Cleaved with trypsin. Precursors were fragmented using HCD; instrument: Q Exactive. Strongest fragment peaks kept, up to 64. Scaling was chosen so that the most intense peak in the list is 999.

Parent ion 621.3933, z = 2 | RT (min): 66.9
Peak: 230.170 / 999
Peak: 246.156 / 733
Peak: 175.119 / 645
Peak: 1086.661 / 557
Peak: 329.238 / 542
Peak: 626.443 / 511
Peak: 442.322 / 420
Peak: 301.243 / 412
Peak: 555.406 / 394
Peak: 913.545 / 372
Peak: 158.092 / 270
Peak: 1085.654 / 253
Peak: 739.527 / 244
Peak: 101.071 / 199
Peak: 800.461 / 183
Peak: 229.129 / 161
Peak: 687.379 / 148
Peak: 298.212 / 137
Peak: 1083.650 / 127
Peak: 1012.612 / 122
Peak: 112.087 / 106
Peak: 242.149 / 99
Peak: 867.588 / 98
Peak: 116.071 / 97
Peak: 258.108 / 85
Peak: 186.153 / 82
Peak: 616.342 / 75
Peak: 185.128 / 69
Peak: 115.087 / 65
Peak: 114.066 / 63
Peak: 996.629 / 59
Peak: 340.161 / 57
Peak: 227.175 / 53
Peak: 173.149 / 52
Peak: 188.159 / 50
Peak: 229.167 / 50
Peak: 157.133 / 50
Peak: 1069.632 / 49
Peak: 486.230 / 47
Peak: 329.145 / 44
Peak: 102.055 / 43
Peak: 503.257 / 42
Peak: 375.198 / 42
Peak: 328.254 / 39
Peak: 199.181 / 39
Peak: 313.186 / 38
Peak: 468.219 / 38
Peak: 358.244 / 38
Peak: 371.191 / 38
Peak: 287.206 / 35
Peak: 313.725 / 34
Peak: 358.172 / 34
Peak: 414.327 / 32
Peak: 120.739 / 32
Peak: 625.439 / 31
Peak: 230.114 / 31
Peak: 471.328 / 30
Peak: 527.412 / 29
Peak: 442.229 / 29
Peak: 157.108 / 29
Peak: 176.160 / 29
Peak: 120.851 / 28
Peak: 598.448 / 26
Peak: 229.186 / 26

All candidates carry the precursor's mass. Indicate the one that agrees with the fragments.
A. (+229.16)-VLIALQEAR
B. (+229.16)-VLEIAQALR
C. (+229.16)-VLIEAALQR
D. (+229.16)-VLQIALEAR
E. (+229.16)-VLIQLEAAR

Option A, (+229.16)-VLIALQEAR. Matches (b and y ions) = 15 for A, 5 for B, 7 for C, 9 for D and 9 for E.

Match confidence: 0.99
Peak labels:
175.119 → y1
246.156 → y2
375.198 → y3
503.257 → y4
616.342 → y5
687.379 → y6
800.461 → y7
913.545 → y8
329.238 → b1
442.322 → b2
555.406 → b3
626.443 → b4
739.527 → b5
867.588 → b6
996.629 → b7
157.108 → y1-H2O
158.092 → y1-NH3
229.129 → y2-NH3
358.172 → y3-NH3
486.230 → y4-NH3
301.243 → a1
414.327 → a2
527.412 → a3
598.448 → a4
157.133 → int(IA-CO)
185.128 → int(IA)
199.181 → int(LI-CO)
227.175 → int(LI)
230.114 → int(QE-CO)
242.149 → int(LQ)
258.108 → int(QE)
298.212 → int(LIA)
313.186 → int(ALQ)
329.145 → int(QEA)
371.191 → int(LQE)
442.229 → int(ALQE)
101.071 → imm. Q
102.055 → imm. E
112.087 → imm. R-NH3
230.170 → tag ion